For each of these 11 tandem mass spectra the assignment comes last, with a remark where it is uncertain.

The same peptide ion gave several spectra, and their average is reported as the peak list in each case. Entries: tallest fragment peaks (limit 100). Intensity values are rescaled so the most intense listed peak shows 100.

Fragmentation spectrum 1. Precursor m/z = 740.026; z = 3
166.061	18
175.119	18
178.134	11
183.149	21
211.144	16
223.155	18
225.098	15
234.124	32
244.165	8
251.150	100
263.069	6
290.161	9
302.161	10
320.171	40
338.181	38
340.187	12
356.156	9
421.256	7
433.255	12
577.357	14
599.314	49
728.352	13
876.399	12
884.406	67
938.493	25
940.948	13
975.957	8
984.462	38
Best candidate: LHSIPVC[Carbamidomethyl]NC[Carbamidomethyl]PFNSDRVFR
How sure: 90%
Molecular formula: C96H148N30O27S2; Share of listed intensity explained: 67%
Assignments:
- y1, 175.119
- y3, 421.256
- y4, 577.357
- y14^2, 884.406
- y15^2, 940.948
- y16^2, 984.462
- b2, 251.150
- b3, 338.181
- y16-17^2, 975.957
- b3-18, 320.171
- b4-18, 433.255
- a2, 223.155
- internal IP-28, 183.149
- internal IP, 211.144
- internal HS, 225.098

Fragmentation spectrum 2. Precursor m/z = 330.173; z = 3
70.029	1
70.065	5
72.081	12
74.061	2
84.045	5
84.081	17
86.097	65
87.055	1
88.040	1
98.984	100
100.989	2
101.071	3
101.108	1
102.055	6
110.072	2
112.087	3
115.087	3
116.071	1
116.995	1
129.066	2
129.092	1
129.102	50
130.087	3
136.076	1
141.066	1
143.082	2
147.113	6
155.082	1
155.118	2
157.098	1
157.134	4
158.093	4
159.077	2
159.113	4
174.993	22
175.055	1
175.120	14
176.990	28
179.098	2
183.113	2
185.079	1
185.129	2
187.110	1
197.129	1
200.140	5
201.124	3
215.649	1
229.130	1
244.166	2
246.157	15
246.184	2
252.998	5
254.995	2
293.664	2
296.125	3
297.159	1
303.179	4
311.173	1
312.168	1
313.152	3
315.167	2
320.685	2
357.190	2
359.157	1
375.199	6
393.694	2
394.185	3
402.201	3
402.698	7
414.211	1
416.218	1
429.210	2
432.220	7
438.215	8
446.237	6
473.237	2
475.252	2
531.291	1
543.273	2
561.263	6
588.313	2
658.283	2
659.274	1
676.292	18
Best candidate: LAKDDAEAR
How sure: 99%
Molecular formula: C40H69N13O16; Share of listed intensity explained: 39%; Protein's organism: Escherichia coli
Assignments:
- y1, 175.120
- y2, 246.157
- y3, 375.199
- y4, 446.237
- y5, 561.263
- y6, 676.292
- y7^2, 402.698
- y8^2, 438.215
- b2, 185.129
- b5, 543.273
- y1-17, 158.093
- y2-17, 229.130
- y3-18, 357.190
- y3-18^2, 179.098
- y4-17, 429.210
- y6-18, 658.283
- y7-18^2, 393.694
- y7-17^2, 394.185
- a2, 157.134
- internal AKD, 315.167
- internal KDD, 359.157
- E-18 immonium, 84.045
- K-17 immonium, 84.081
- L/I immonium, 86.097
- D immonium, 88.040
- K immonium, 101.108
- E immonium, 102.055
- R-17 immonium, 112.087

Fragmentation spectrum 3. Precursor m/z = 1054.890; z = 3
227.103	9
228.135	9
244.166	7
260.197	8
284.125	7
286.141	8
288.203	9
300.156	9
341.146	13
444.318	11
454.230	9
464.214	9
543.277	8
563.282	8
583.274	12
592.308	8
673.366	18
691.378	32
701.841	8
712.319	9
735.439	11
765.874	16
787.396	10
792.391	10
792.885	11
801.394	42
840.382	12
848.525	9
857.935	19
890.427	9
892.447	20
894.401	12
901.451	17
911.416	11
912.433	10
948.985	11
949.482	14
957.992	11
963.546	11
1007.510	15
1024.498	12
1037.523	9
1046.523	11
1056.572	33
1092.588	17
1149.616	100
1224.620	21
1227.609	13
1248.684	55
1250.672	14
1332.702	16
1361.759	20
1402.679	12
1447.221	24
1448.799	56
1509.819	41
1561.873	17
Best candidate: KYGDKVPENLEEQAISLVGEDLYQALIK
How sure: 99%
Molecular formula: C142H228N34O47; Share of listed intensity explained: 67%; Protein's organism: Escherichia coli
Assignments:
- y2, 260.197
- y4, 444.318
- y6, 735.439
- y7, 848.525
- y8, 963.546
- y9, 1092.588
- y10, 1149.616
- y11, 1248.684
- y12, 1361.759
- y13, 1448.799
- y14, 1561.873
- b4, 464.214
- b5, 592.308
- b6, 691.378
- b12, 1402.679
- b12^2, 701.841
- b13^2, 765.874
- b14^2, 801.394
- b15^2, 857.935
- b16^2, 901.451
- b17^2, 957.992
- b6-18, 673.366
- b14-18^2, 792.391
- b14-17^2, 792.885
- b16-18^2, 892.447
- b17-18^2, 948.985
- b17-17^2, 949.482
- internal PE, 227.103
- internal NL, 228.135
- internal VGE, 286.141
- internal PEN, 341.146
- internal PENL, 454.230
- internal PENLE, 583.274
- internal PENLEE, 712.319

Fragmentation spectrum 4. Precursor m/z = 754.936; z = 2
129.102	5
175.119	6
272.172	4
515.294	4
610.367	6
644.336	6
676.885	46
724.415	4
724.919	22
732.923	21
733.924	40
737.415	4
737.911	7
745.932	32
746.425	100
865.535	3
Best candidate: not identified

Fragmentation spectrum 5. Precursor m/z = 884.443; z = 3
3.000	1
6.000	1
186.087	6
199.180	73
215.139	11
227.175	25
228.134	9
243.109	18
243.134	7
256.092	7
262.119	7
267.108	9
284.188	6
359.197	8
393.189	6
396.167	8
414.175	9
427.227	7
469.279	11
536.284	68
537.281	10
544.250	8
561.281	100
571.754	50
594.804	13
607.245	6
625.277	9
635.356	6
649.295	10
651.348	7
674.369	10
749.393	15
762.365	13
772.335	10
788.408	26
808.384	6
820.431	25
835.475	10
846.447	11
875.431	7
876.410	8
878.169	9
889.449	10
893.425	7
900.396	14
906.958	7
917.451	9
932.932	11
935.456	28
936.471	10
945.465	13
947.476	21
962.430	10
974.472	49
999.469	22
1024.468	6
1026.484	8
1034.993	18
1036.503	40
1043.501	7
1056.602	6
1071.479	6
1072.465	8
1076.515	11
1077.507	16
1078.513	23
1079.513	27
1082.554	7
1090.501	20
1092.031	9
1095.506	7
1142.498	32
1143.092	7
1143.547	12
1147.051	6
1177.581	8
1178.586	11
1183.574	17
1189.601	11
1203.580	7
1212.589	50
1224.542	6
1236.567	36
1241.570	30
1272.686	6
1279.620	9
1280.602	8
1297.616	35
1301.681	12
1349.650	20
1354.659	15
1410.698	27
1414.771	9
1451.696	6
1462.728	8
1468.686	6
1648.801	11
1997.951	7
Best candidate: LIGGQ[Deamidated]IAPDHGEILFDGENIPAMSR
How sure: 99%
Molecular formula: C116H183N31O38S; Share of listed intensity explained: 32%; Protein's organism: Escherichia coli
Assignments:
- y3, 393.189
- y5, 561.281
- y6, 674.369
- y7, 788.408
- y8, 917.451
- y9, 974.472
- y11, 1236.567
- y12, 1349.650
- y13, 1462.728
- y15, 1648.801
- y16^2, 893.425
- y18, 1997.951
- y18^2, 999.469
- y19^2, 1034.993
- b2, 227.175
- y5-17, 544.250
- y10-18, 1071.479
- y10-17, 1072.465
- y19-17^2, 1026.484
- y21-18^2, 1147.051
- a2, 199.180
- internal IGG, 228.134
- internal PDHGEI, 649.295

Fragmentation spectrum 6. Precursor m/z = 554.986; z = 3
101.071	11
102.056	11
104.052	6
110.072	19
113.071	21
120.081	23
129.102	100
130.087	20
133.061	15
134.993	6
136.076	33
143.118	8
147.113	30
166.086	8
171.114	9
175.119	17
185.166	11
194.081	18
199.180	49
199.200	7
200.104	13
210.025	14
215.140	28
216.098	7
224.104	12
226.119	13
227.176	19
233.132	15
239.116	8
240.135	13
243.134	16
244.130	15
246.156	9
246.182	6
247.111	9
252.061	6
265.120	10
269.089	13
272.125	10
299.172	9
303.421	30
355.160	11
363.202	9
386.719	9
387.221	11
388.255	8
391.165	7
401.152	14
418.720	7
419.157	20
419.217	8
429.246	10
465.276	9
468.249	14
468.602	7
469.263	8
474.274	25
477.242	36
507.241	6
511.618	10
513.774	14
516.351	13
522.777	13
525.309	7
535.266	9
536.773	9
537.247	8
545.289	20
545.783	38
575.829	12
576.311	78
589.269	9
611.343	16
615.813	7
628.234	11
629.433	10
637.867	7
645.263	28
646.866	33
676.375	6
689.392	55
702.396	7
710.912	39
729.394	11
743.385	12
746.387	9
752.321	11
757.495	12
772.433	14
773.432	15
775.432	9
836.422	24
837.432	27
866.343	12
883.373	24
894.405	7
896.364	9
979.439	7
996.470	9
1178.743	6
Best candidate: LEKAATYEQIKAAVK
How sure: 99%
Molecular formula: C75H127N19O23; Share of listed intensity explained: 28%; Protein's organism: Escherichia coli
Assignments:
- y1, 147.113
- y2, 246.182
- y4, 388.255
- y5, 516.351
- y6, 629.433
- y7, 757.495
- y9^2, 525.309
- y10^2, 575.829
- y11^2, 611.343
- y12^2, 646.866
- y13^2, 710.912
- y13^3, 474.274
- y14^2, 775.432
- b2, 243.134
- y1-18, 129.102
- y1-17, 130.087
- y12-18^2, 637.867
- y13-17^2, 702.396
- a2, 215.140
- Q immonium, 101.071
- E immonium, 102.056
- Y immonium, 136.076

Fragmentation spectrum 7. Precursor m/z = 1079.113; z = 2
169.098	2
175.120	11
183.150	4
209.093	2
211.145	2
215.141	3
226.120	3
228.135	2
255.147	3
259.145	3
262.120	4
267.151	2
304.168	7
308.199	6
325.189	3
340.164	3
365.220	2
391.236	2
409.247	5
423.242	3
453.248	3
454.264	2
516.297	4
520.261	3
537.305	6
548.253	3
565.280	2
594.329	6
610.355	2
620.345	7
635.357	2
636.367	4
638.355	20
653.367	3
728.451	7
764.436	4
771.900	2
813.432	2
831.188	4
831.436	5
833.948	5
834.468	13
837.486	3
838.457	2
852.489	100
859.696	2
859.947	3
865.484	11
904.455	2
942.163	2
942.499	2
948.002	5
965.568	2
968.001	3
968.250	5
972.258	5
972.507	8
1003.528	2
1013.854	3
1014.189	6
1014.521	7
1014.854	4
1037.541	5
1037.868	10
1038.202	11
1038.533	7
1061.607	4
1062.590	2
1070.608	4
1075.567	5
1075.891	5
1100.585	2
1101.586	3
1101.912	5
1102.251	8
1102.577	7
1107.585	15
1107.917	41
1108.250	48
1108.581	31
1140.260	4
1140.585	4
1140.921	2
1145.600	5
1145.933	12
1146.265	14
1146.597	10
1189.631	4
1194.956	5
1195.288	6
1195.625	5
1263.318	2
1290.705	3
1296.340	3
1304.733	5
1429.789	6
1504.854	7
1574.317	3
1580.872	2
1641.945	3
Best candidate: LIAYVTGVQNVRDVIPFPR
How sure: 60%
Assignments:
- y1, 175.120
- y4, 516.297
- y6, 728.451
- b13, 1429.789
- b15, 1641.945
- y2-17, 255.147
- y14-17, 1580.872
- parent-17^2, 1070.608

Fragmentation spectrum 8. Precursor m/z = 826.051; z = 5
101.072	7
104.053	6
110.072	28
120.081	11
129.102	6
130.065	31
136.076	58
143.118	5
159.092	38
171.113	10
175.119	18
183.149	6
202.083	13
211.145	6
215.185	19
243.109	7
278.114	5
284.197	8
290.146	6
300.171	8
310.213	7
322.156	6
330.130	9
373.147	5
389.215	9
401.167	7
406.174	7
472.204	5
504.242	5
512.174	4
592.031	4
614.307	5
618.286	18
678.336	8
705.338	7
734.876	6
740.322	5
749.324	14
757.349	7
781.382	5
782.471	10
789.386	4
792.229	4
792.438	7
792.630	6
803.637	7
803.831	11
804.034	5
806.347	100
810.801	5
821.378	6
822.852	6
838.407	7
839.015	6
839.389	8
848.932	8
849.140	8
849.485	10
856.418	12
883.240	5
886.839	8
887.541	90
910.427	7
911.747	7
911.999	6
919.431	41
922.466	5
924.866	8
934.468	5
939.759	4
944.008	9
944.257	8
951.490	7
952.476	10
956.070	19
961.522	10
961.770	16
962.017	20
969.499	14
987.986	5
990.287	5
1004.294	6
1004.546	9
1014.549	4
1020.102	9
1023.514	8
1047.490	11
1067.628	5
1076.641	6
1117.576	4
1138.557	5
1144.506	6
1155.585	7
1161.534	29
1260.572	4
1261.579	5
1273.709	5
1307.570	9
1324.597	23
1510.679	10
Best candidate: LGLAEDKFTHDQLIDFMLQHPILINRPIVVTPQGTR
How sure: 90%
Molecular formula: C187H301N51O52S; Share of listed intensity explained: 28%
Assignments:
- y1, 175.119
- y10, 1067.628
- y14^2, 782.471
- y15^2, 839.015
- y16^2, 887.541
- y16^3, 592.031
- y17^2, 956.070
- y18^2, 1020.102
- y19^2, 1076.641
- y21^3, 810.801
- y22^3, 849.140
- y23^3, 886.839
- b2, 171.113
- b3, 284.197
- b11^2, 614.307
- b12^2, 678.336
- b13^2, 734.876
- b15^2, 848.932
- b16^2, 922.466
- b17^2, 987.986
- a2, 143.118
- internal PIV, 310.213
- Q immonium, 101.072
- M immonium, 104.053
- H immonium, 110.072
- F immonium, 120.081
- y22^3 M+1, 849.485

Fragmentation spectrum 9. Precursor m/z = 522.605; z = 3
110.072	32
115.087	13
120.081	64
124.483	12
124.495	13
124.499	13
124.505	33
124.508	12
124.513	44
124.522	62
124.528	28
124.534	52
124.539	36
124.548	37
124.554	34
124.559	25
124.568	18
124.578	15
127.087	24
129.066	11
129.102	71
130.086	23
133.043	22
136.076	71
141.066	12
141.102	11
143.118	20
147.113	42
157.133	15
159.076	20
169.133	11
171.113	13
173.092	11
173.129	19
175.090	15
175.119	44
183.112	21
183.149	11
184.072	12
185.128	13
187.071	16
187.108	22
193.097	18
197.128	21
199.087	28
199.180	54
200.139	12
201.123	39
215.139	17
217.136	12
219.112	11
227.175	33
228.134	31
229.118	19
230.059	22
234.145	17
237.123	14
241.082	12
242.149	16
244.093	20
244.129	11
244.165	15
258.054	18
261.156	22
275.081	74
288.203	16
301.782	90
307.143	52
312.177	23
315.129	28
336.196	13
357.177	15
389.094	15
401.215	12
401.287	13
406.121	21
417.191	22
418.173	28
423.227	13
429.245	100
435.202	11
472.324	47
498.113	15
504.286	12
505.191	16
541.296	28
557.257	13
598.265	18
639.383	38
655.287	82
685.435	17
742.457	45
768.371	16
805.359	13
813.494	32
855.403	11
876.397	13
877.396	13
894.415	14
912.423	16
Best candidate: LLADQLGSLGYQC[Carbamidomethyl]K
How sure: 99%
Molecular formula: C68H112N18O22S; Share of listed intensity explained: 24%; Protein's organism: Escherichia coli
Assignments:
- y1, 147.113
- y2, 307.143
- y3, 435.202
- y4, 598.265
- y5, 655.287
- y6, 768.371
- y7, 855.403
- y8, 912.423
- b2, 227.175
- b5, 541.296
- y1-18, 129.102
- y1-17, 130.086
- y3-18, 417.191
- y3-17, 418.173
- y8-18, 894.415
- a2, 199.180
- C(cam) immonium, 133.043
- Y immonium, 136.076

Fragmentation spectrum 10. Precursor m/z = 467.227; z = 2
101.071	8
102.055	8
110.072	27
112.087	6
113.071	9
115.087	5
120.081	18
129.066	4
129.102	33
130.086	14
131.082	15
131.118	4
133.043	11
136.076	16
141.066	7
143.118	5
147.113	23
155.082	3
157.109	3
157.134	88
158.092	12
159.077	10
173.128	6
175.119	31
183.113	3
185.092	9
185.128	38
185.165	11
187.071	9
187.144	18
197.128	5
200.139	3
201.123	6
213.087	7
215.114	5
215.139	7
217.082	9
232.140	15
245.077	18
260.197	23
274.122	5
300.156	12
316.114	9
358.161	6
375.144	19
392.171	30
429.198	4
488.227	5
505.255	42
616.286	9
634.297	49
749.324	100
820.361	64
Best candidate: LADELC[Carbamidomethyl]GR
How sure: 99%
Molecular formula: C37H64N12O14S; Share of listed intensity explained: 68%; Protein's organism: Escherichia coli
Assignments:
- y1, 175.119
- y2, 232.140
- y3, 392.171
- y4, 505.255
- y5, 634.297
- y6, 749.324
- y7, 820.361
- b2, 185.128
- b3, 300.156
- b4, 429.198
- y1-18, 157.109
- y1-17, 158.092
- y2-17, 215.114
- y3-17, 375.144
- y4-17, 488.227
- y5-18, 616.286
- a2, 157.134
- internal AD-28, 159.077
- internal AD, 187.071
- internal DE-28, 217.082
- internal DE, 245.077
- internal LC[Carbamidomethyl], 274.122
- internal ADE, 316.114
- internal DEL, 358.161
- E immonium, 102.055
- R-17 immonium, 112.087
- C(cam) immonium, 133.043

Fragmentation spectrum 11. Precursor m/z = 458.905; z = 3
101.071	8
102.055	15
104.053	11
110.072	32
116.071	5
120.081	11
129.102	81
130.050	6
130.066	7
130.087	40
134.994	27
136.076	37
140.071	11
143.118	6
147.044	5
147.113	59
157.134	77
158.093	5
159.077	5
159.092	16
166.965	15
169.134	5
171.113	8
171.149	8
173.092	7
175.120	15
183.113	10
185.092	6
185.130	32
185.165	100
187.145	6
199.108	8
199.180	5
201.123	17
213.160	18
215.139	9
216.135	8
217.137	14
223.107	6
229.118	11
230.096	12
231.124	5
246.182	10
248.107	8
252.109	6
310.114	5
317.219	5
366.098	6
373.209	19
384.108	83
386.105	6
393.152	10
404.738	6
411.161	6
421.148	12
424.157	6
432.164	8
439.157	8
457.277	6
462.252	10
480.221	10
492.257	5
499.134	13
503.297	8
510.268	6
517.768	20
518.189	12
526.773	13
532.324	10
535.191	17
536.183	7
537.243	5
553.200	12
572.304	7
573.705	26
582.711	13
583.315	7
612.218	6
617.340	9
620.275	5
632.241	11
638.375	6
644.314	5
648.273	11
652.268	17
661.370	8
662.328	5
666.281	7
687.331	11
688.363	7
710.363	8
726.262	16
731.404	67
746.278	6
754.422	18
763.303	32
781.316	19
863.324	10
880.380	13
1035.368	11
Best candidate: KISGADDANWAVK
How sure: 90%
Molecular formula: C60H95N17O20; Share of listed intensity explained: 17%
Assignments:
- y1, 147.113
- y2, 246.182
- y3, 317.219
- y4, 503.297
- y5, 617.340
- b5, 457.277
- b6, 572.304
- b7, 687.331
- y1-18, 129.102
- y1-17, 130.087
- W immonium, 159.092

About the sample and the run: Source species: Escherichia coli. Fragmentation used: HCD.